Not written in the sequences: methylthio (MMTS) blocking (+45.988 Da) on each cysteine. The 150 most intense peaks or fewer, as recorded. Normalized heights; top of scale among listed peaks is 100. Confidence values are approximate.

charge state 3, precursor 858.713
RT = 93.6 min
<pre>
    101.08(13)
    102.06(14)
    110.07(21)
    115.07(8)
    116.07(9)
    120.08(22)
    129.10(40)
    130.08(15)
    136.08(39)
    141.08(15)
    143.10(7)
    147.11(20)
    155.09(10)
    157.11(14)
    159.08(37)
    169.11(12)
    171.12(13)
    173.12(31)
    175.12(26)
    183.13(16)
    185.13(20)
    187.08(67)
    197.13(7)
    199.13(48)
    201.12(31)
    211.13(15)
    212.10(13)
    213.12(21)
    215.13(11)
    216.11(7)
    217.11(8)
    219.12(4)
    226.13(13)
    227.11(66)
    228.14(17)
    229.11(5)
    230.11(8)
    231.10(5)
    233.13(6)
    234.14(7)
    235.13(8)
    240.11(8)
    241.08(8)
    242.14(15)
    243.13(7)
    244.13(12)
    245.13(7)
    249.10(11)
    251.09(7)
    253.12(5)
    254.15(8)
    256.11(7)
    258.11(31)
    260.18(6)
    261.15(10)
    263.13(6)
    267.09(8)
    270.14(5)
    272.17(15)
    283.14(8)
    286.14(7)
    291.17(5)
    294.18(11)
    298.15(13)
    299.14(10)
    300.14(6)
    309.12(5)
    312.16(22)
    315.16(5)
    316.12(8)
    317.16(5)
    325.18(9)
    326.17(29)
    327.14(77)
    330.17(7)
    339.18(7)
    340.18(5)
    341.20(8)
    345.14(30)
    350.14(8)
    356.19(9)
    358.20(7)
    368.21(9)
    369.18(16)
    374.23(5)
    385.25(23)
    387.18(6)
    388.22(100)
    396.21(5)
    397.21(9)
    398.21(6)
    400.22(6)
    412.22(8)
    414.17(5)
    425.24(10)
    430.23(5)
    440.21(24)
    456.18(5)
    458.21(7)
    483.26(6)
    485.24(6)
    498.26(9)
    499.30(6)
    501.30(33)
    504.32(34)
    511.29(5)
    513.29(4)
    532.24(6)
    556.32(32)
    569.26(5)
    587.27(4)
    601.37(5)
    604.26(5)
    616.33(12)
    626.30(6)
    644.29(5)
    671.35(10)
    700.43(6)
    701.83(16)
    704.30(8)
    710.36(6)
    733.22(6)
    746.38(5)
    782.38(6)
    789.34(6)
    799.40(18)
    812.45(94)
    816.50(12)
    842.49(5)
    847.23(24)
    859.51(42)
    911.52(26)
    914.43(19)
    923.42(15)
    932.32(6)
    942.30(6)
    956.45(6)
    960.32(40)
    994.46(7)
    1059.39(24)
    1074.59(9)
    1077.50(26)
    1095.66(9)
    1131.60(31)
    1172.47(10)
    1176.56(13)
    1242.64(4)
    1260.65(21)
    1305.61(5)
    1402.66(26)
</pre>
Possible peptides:
- TCHDDDNLVLPEVYDQDGNPLR | 99%
Modifications: only the fixed ones; Molecular formula: C107H164N30O40S2; Monoisotopic mass: 2573.1163 Da; Backbone bonds with an ion: 13 of 21; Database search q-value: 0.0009; Observed mass: 2573.117 Da; Residues the ladder does not order: T1-N7, N19-L21
Peak identities:
175.12 → y1
499.30 → y4
556.32 → y5
671.35 → y6
799.40 → y7
914.43 → y8
1077.50 → y9
1176.56 → y10
1305.61 → y11
1402.66 → y12
701.83 → y12(2+)
847.23 → b7
960.32 → b8
1059.39 → b9
1172.47 → b10
157.11 → y1-H2O
782.38 → y7-NH3
932.32 → a8
110.07 → immonium H
136.08 → immonium Y

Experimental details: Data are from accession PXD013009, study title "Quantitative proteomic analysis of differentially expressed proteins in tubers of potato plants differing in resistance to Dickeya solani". Source organism: Solanum tuberosum. Recorded for this sample: material: tuber tissue. Proteins were subjected to digestion with trypsin. Instrument | Q Exactive.